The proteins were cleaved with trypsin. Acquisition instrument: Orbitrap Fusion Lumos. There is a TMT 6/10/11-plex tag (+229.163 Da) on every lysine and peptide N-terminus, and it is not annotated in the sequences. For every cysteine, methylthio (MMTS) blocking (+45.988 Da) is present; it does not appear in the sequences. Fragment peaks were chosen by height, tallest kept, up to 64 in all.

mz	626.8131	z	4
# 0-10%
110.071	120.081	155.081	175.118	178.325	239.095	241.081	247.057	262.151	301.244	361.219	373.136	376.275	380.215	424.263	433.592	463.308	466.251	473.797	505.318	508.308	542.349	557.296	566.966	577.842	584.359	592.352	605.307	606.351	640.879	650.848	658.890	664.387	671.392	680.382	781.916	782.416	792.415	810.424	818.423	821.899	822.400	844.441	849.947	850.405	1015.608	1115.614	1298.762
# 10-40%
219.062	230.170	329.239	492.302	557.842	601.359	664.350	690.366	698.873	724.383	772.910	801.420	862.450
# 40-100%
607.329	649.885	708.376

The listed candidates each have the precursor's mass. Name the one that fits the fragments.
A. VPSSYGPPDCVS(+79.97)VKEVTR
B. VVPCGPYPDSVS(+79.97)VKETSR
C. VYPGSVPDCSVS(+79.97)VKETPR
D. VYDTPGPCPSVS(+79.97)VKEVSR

Answer: D

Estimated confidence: secure
Labelled peaks:
175.118,y1
262.151,y2
361.219,y3
424.263,y5²⁺
473.797,y6²⁺
557.296,y7²⁺
698.873,y10²⁺
466.251,y10³⁺
821.899,y12²⁺
850.405,y13²⁺
329.239,b1
492.302,b2
607.329,b3
708.376,b4
862.450,b6
1015.608,y7-H3PO4
508.308,y7-H3PO4²⁺
557.842,y8-H3PO4²⁺
601.359,y9-H3PO4²⁺
1298.762,y10-H3PO4
649.885,y10-H3PO4²⁺
724.383,y11-H3PO4²⁺
772.910,y12-H3PO4²⁺
801.420,y13-H3PO4²⁺
849.947,y14-H3PO4²⁺
690.366,b4-H2O
844.441,b6-H2O
301.244,a1
680.382,a4
155.081,int(PG)
219.062,int(PC-CO)
247.057,int(PC)
230.170,cleaved tag
822.400,y12²⁺+i